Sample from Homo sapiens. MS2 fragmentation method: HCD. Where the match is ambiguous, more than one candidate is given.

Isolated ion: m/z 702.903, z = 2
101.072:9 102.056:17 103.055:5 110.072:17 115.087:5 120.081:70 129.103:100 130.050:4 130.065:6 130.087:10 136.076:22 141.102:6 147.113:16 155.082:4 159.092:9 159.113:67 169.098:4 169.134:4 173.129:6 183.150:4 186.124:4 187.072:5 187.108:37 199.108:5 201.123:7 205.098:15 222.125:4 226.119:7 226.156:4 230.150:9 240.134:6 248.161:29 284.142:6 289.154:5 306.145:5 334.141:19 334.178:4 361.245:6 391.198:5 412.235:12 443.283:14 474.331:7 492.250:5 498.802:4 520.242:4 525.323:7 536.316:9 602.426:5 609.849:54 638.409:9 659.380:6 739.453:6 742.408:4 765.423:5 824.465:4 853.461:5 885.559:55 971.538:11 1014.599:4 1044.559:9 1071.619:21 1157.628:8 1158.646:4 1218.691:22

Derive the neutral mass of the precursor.
The expression (m/z − 1.00728) × 2 evaluates to 1403.791 Da.

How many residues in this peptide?
It contains 12 residues.

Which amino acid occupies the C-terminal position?
Lysine, K.

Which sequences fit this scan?
SVFGEPWKLITK (high, 99%)

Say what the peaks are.
* 102.056 = imm. E
* 120.081 = imm. F
* 129.103 = y1-H2O
* 130.087 = y1-NH3
* 147.113 = y1
* 159.092 = imm. W
* 159.113 = a2
* 169.098 = b2-H2O
* 187.072 = int GE
* 187.108 = b2
* 205.098 = int FG
* 230.150 = y2-H2O
* 248.161 = y2
* 284.142 = int PW
* 334.141 = int FGE
* 334.178 = b3
* 361.245 = y3
* 391.198 = b4
* 412.235 = int PWK
* 443.283 = y7++
* 474.331 = y4
* 492.250 = a5
* 498.802 = y8-H2O++
* 520.242 = b5
* 525.323 = int PWKL
* 536.316 = y9++
* 602.426 = y5
* 609.849 = y10++
* 659.380 = y11++
* 739.453 = int PWKLIT
* 885.559 = y7
* 1014.599 = y8
* 1044.559 = b9
* 1071.619 = y9
* 1157.628 = b10
* 1218.691 = y10